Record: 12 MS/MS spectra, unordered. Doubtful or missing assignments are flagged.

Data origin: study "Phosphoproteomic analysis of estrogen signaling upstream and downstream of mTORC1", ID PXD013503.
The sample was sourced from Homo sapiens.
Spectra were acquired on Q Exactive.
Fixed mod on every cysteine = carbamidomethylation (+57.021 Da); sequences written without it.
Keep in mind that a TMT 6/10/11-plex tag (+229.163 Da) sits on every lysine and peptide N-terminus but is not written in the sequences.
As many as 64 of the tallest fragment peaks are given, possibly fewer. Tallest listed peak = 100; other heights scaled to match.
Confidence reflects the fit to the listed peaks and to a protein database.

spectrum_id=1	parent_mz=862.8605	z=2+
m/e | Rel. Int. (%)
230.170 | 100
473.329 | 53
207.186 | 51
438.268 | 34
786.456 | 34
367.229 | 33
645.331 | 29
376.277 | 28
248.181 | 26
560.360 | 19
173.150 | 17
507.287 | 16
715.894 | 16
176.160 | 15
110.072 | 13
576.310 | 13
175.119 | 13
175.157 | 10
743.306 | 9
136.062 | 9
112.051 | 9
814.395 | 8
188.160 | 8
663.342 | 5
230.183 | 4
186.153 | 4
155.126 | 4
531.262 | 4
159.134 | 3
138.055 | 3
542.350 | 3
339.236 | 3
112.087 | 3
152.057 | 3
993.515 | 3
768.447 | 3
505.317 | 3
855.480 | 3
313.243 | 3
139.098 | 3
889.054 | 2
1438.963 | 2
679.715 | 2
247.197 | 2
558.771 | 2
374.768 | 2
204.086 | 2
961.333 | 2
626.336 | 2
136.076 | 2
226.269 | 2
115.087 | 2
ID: HAS(ph)S(ph)S(ph)PESPK, probability 0.99
Mods: phosphorylation on S3, phosphorylation on S4 and phosphorylation on S5
Error: +2.2 ppm
Neutral mass: 1723.706 Da
Fragment ions: 110.072 is immonium H | 230.170 is intact tag | 339.236 is a1+ | 367.229 is b1+ | 376.277 is y1+ | 438.268 is b2+ | 473.329 is y2+ | 507.287 is b3-H3PO4+ | 542.350 is y3-H2O+ | 560.360 is y3+ | 768.447 is y5-H2O+ | 786.456 is y5+ | 855.480 is y6-H3PO4+

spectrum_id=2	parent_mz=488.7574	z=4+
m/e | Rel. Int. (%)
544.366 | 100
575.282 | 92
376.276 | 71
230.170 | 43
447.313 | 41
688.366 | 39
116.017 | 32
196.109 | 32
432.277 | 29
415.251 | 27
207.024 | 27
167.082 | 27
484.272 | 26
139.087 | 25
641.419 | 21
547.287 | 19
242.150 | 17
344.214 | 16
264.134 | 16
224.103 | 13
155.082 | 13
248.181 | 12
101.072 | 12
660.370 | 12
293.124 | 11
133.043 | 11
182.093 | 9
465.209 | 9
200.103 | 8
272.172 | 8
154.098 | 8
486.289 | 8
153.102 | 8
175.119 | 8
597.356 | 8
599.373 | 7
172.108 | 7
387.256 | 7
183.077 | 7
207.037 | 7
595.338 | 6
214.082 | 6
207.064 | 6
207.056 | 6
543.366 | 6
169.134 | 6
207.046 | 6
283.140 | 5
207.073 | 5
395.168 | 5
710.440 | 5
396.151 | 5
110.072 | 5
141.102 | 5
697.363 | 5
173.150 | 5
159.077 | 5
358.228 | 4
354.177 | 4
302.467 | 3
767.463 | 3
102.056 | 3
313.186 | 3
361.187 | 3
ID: NACILQASGS(ph)PPAK, probability 0.85; NACILQAS(ph)GSPPAK, probability 0.15
The peaks do not settle the modification site.
Mods: phosphorylation on S10
Error: +0.1 ppm
Neutral mass: 1951.000 Da
Fragment ions for the first candidate: 101.072 is immonium Q | 133.043 is immonium C(cam) | 159.077 is internal-AS | 172.108 is internal-QA-CO | 200.103 is internal-QA | 230.170 is intact tag | 242.150 is internal-LQ | 313.186 is internal-LQA | 344.214 is b1+ | 376.276 is y1+ | 387.256 is a2+ | 415.251 is b2+ | 447.313 is y2+ | 544.366 is y3+ | 547.287 is a3+ | 575.282 is b3+ | 641.419 is y4+ | 660.370 is a4+ | 688.366 is b4+ | 710.440 is y5-H3PO4+ | 767.463 is y6-H3PO4+

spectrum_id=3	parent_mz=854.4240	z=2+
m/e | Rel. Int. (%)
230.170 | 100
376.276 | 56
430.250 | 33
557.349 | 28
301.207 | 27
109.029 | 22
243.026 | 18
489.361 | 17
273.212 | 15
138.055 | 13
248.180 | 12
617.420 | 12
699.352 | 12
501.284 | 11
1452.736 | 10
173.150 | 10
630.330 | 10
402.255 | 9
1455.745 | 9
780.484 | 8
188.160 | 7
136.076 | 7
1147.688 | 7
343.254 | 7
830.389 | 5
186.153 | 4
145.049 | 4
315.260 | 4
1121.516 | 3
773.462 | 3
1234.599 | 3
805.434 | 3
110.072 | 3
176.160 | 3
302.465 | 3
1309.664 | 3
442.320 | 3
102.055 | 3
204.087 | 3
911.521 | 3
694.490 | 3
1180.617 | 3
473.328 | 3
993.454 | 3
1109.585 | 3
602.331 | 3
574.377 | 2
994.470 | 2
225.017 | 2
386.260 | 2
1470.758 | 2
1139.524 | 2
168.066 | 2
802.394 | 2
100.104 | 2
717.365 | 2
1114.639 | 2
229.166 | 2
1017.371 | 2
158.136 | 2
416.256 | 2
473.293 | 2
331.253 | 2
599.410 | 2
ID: AEAES(ph)MYQIK, probability 0.99
Mods: phosphorylation on S5
Error: -1.3 ppm
Neutral mass: 1706.833 Da
Fragment ions: 102.055 is immonium E | 136.076 is immonium Y | 230.170 is intact tag | 273.212 is a1+ | 301.207 is b1+ | 376.276 is y1+ | 402.255 is a2+ | 430.250 is b2+ | 473.293 is a3+ | 489.361 is y2+ | 501.284 is b3+ | 599.410 is y3-H2O+ | 602.331 is a4+ | 617.420 is y3+ | 630.330 is b4+ | 699.352 is b5-H3PO4+ | 780.484 is y4+ | 805.434 is precursor-H3PO4++ | 830.389 is b6-H3PO4+ | 911.521 is y5+ | 993.454 is b7-H3PO4+ | 994.470 is b7-H3PO4+ isotope | 1109.585 is y7-H3PO4+ | 1121.516 is b8-H3PO4+ | 1180.617 is y8-H3PO4+ | 1234.599 is b9-H3PO4+ | 1309.664 is y9-H3PO4+

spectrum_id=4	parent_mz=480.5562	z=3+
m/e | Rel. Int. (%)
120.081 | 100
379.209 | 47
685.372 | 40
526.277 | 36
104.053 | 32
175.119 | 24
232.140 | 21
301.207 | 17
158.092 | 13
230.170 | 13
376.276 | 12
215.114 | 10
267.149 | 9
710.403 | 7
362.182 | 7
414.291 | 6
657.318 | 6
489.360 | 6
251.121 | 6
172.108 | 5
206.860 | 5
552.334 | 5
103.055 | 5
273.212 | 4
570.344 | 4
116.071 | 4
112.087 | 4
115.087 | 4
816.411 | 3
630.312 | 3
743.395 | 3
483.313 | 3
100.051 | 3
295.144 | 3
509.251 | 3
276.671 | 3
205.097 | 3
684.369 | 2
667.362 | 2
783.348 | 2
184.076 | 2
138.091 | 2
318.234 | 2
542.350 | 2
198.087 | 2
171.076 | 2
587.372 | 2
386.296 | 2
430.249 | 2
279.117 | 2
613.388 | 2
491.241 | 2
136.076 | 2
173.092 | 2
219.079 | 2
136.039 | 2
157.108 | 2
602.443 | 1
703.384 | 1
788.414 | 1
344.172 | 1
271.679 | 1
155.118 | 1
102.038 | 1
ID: AISS(ph)DMFFGR, probability 0.50; AIS(ph)SDMFFGR, probability 0.45
The peaks do not settle the modification site.
Neutral mass: 1438.647 Da
Fragment ions for the first candidate: 104.053 is immonium M | 112.087 is immonium R-NH3 | 120.081 is immonium F | 157.108 is y1-H2O+ | 158.092 is y1-NH3+ | 175.119 is y1+ | 205.097 is internal-FG | 215.114 is y2-NH3+ | 230.170 is intact tag | 232.140 is y2+ | 251.121 is internal-MF-CO | 267.149 is internal-FF-CO | 273.212 is a1+ | 279.117 is internal-MF | 295.144 is internal-FF | 301.207 is b1+ | 362.182 is y3-NH3+ | 379.209 is y3+ | 386.296 is a2+ | 414.291 is b2+ | 483.313 is b3-H2O+ | 509.251 is y4-NH3+ | 526.277 is y4+ | 570.344 is b4-H3PO4+ | 657.318 is y5+ | 685.372 is b5-H3PO4+ | 783.348 is b5+ | 816.411 is b6-H3PO4+

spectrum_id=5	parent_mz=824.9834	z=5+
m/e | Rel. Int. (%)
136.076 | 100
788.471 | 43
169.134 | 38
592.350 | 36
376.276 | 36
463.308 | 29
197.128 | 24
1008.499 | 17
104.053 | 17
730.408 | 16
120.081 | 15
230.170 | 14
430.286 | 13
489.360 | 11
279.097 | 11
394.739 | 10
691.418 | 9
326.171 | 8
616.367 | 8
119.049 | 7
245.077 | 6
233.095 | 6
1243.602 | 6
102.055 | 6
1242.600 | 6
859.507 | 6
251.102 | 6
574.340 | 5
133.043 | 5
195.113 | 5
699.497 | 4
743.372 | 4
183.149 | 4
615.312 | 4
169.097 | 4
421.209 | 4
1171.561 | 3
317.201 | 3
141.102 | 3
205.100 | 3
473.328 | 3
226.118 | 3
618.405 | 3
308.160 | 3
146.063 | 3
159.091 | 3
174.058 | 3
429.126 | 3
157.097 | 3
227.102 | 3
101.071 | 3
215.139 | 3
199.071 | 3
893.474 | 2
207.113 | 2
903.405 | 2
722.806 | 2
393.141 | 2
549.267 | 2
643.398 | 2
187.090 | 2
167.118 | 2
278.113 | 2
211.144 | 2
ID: not identified
Neutral mass: 4119.881 Da

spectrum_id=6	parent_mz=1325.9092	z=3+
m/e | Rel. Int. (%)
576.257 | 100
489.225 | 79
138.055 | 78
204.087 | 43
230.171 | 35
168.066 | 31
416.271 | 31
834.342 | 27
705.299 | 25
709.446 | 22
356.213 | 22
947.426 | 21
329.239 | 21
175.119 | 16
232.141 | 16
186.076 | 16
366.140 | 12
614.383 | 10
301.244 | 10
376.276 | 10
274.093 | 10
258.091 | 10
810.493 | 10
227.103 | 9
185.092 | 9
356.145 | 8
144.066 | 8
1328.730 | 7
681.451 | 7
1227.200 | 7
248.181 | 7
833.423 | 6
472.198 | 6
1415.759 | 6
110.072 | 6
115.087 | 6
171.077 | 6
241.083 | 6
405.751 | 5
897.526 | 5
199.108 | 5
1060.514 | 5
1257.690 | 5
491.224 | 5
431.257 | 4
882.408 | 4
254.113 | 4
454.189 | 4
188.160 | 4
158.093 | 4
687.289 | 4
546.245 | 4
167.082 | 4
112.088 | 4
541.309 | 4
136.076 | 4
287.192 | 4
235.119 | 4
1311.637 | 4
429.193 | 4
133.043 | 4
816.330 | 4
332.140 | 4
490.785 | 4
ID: none found
Neutral mass: 3974.706 Da

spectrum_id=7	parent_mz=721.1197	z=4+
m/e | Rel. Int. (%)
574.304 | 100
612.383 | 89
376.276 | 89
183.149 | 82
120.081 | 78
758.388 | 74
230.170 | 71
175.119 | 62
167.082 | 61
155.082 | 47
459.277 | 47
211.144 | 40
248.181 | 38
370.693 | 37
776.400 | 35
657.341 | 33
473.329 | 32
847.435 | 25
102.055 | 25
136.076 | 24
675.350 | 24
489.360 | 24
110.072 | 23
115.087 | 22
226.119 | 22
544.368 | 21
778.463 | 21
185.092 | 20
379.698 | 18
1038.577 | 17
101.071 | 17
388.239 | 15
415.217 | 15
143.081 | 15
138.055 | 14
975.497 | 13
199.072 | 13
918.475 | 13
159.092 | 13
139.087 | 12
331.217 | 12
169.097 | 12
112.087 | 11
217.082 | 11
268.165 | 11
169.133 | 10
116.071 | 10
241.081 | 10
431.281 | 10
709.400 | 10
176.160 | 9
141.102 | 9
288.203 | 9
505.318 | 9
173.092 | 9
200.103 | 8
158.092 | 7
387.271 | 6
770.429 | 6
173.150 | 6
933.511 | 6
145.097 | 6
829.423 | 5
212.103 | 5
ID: unidentified
Neutral mass: 2880.450 Da

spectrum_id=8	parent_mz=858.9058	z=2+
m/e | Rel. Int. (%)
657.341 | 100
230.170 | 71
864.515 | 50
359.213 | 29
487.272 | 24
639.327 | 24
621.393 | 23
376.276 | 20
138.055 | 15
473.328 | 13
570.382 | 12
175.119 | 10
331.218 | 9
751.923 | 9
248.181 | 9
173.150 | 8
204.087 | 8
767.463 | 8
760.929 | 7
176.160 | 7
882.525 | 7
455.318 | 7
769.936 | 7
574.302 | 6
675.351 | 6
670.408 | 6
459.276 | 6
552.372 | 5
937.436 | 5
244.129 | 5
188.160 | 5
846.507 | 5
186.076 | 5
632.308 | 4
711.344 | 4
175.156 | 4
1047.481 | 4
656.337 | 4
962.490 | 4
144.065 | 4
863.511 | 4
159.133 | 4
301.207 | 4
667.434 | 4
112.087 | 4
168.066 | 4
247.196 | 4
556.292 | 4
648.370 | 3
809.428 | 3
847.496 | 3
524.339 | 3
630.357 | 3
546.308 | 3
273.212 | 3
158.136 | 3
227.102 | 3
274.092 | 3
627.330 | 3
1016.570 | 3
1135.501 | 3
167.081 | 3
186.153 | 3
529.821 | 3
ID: S(ph)SRDPPQS(ph)PK, probability 0.65; SS(ph)RDPPQS(ph)PK, probability 0.35
The peaks do not settle the modification site.
Neutral mass: 1715.797 Da
Fragment ions for the first candidate: 112.087 is immonium R-NH3 | 230.170 is intact tag | 376.276 is y1+ | 455.318 is y2-H2O+ | 473.328 is y2+ | 657.341 is b4-H3PO4+ | 670.408 is y4-H3PO4+ | 767.463 is y5-H3PO4+ | 864.515 is y6-H3PO4+ | 962.490 is y6+

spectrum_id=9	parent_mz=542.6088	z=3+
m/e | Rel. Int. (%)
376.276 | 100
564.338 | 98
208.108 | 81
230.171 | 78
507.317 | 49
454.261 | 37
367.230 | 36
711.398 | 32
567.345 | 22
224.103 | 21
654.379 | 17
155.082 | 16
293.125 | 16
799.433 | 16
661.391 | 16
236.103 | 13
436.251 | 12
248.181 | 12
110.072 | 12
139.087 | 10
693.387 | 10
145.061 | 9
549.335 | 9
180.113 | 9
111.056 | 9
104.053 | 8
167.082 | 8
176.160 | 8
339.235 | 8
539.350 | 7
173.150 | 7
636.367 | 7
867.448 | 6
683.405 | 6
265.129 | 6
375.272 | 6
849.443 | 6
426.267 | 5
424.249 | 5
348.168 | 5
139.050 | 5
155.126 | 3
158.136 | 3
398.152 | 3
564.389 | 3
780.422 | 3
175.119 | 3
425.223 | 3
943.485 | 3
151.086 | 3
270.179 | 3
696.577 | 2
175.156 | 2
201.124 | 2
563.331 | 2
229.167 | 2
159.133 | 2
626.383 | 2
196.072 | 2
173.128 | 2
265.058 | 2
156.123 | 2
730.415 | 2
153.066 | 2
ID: HSLSGSS(ph)PGMK, probability 0.75; HSLSGS(ph)SPGMK, probability 0.20
The peaks do not settle the modification site.
Neutral mass: 1624.805 Da
Fragment ions for the first candidate: 104.053 is immonium M | 110.072 is immonium H | 145.061 is internal-SG | 155.082 is internal-PG | 173.128 is internal-SL-CO | 201.124 is internal-SL | 230.171 is intact tag | 265.058 is internal-S(ph)P | 339.235 is a1+ | 367.230 is b1+ | 376.276 is y1+ | 426.267 is a2+ | 436.251 is b2-H2O+ | 454.261 is b2+ | 507.317 is y2+ | 539.350 is a3+ | 549.335 is b3-H2O+ | 564.338 is y3+ | 567.345 is b3+ | 626.383 is a4+ | 636.367 is b4-H2O+ | 654.379 is b4+ | 661.391 is y4+ | 683.405 is a5+ | 693.387 is b5-H2O+ | 711.398 is b5+ | 730.415 is y5-H3PO4+ | 780.422 is b6-H2O+ | 867.448 is b7-H3PO4+

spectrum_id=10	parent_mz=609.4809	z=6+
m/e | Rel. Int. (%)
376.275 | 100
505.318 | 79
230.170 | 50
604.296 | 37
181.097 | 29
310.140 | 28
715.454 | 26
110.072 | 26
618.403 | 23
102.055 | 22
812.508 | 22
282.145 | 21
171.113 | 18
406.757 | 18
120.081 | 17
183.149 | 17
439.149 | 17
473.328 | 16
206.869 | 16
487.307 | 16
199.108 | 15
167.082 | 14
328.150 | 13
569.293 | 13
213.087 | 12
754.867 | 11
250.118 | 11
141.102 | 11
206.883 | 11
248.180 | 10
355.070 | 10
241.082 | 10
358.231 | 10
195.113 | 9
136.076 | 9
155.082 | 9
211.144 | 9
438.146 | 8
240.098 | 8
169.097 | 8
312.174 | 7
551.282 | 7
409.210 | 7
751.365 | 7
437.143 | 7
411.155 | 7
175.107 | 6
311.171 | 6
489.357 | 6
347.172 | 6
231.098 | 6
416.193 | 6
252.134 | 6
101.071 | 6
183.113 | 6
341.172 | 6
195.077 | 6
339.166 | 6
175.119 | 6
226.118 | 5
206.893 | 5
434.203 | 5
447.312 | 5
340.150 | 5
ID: not identified
Neutral mass: 3650.842 Da

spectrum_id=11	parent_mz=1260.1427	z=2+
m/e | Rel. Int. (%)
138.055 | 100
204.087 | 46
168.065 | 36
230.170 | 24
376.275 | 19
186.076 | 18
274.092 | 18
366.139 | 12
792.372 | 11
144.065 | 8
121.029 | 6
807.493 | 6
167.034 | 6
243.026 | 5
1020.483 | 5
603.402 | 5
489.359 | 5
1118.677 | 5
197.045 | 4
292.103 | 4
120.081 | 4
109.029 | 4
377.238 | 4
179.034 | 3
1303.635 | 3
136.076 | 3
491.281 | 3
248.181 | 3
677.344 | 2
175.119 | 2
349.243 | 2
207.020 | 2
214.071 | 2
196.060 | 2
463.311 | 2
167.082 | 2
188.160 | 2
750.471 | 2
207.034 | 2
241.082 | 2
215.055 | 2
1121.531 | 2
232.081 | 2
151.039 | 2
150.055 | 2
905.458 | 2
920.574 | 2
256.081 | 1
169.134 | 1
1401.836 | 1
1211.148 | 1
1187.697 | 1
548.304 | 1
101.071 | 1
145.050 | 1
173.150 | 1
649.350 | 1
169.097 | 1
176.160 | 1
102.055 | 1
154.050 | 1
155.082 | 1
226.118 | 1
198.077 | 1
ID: FNGEDIDTIS(ph)PTLGFNIK, probability 0.98
Mods: phosphorylation on S10
Error: -2.1 ppm
Neutral mass: 2518.271 Da
Fragment ions: 102.055 is immonium E | 120.081 is immonium F | 230.170 is intact tag | 349.243 is a1+ | 376.275 is y1+ | 377.238 is b1+ | 489.359 is y2+ | 491.281 is b2+ | 548.304 is b3+ | 603.402 is y3+ | 649.350 is a4+ | 677.344 is b4+ | 750.471 is y4+ | 792.372 is b5+ | 807.493 is y5+ | 905.458 is b6+ | 920.574 is y6+ | 1020.483 is b7+ | 1118.677 is y8+ | 1121.531 is b8+ | 1187.697 is y9-H3PO4+ | 1211.148 is precursor-H3PO4++ | 1303.635 is b10-H3PO4+ | 1401.836 is y11-H3PO4+

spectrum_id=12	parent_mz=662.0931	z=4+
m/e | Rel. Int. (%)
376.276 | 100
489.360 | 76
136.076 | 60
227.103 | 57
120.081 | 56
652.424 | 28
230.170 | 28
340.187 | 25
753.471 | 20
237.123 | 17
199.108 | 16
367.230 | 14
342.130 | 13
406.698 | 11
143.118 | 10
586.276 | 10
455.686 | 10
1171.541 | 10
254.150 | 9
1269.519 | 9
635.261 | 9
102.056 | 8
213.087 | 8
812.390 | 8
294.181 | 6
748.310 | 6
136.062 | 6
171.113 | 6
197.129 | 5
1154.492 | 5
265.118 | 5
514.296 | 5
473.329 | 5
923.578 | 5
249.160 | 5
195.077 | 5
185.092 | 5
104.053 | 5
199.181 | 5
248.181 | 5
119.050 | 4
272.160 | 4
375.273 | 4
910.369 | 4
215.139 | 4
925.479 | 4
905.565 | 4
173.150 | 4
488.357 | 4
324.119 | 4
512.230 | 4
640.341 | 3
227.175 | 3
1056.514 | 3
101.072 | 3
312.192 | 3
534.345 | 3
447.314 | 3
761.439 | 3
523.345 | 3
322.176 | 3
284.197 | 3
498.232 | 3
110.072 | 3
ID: HFGS(ph)GDLMDPELLGLTYIK via the M+1 peak, probability 0.99
Mods: phosphorylation on S4
Neutral mass: 2644.343 Da (M+1 peak)
Fragment ions: 102.056 is immonium E | 104.053 is immonium M | 110.072 is immonium H | 120.081 is immonium F | 136.076 is immonium Y | 143.118 is internal-LG-CO | 171.113 is internal-LG | 185.092 is internal-DP-CO | 197.129 is internal-LT-H2O | 199.108 is internal-PE-CO | 199.181 is internal-LL-CO | 213.087 is internal-DP | 215.139 is internal-LT | 227.103 is internal-PE | 227.175 is internal-LL | 230.170 is intact tag | 237.123 is internal-TY-CO | 254.150 is internal-GLT-H2O | 265.118 is internal-TY | 272.160 is internal-GLT | 284.197 is internal-LLG | 322.176 is internal-PEL-H2O | 324.119 is internal-DPE-H2O | 340.187 is internal-PEL | 342.130 is internal-DPE | 367.230 is b1+ | 376.276 is y1+ | 406.698 is b6-H3PO4++ | 455.686 is b6++ | 489.360 is y2+ | 512.230 is b7++ | 514.296 is b2+ | 586.276 is b9-H3PO4++ | 635.261 is b9++ | 640.341 is b4-H3PO4+ | 652.424 is y3+ | 748.310 is b11++ | 753.471 is y4+ | 812.390 is b6-H3PO4+ | 905.565 is y6-H2O+ | 910.369 is b6+ | 923.578 is y6+ | 1056.514 is b8-H3PO4+ | 1154.492 is b8+ | 1171.541 is b9-H3PO4+ | 1269.519 is b9+